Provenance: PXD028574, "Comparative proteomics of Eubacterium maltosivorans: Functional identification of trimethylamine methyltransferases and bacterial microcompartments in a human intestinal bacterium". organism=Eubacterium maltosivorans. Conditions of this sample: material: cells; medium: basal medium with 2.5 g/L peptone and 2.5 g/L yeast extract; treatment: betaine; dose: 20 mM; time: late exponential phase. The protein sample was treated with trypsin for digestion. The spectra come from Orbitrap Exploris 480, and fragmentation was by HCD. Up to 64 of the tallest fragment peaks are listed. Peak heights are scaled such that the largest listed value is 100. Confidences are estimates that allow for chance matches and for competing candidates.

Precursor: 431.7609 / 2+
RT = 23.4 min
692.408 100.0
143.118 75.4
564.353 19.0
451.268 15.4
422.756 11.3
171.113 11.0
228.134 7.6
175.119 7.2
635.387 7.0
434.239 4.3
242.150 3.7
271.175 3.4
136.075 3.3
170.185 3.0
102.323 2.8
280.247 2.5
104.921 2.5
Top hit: GIGALYIR
How sure: leaning, 75%
Could also be: GIGAIYLR [doubtful, 20%]
Measured neutral mass: 861.507 Da
Fragment assignments under the best match:
692.408 100.0 [y6]
143.118 75.4 [a2]
564.353 19.0 [y4]
451.268 15.4 [y3]
422.756 11.3 [precursor-H2O²⁺]
171.113 11.0 [b2]
228.134 7.6 [b3]
175.119 7.2 [y1]
635.387 7.0 [y5]
434.239 4.3 [y3-NH3]
242.150 3.7 [int. IGA]
271.175 3.4 [y2-NH3]
136.075 3.3 [Imm-Y]
170.185 3.0 [n/a]
102.323 2.8 [n/a]
280.247 2.5 [n/a]
104.921 2.5 [n/a]